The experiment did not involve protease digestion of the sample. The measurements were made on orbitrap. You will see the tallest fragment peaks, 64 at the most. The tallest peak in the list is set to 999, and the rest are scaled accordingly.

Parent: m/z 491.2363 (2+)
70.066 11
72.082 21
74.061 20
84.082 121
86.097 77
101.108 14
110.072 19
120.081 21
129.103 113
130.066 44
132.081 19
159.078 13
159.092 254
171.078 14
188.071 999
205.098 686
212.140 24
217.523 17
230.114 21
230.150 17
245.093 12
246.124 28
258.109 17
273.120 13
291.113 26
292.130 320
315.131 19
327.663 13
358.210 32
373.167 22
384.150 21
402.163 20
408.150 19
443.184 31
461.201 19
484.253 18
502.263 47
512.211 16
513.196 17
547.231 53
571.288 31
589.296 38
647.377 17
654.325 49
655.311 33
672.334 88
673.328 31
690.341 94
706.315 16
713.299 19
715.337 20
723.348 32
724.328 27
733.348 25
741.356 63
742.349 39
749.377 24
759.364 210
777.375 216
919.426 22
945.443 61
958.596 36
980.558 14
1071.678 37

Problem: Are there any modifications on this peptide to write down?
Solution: Modifications to report: none.

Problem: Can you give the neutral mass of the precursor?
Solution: In daltons, 980.458, from (m/z − 1.00728) × 2.

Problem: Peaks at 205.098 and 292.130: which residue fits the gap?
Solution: Difference 87.032, in line with serine (S) (residue mass 87.032).

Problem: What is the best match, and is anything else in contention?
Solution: KTQGSSTSW [very high]

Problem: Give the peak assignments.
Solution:
mz,ion
205.098,y1
292.130,y2
230.150,b2
358.210,b3
502.263,b5
589.296,b6
690.341,b7
777.375,b8
212.140,b2-18
484.253,b5-18
571.288,b6-18
672.334,b7-18
759.364,b8-18
101.108,a1
749.377,a8
230.114,int. TQ
273.120,int. QGS
74.061,Imm-T
84.082,Imm-K-17
159.092,Imm-W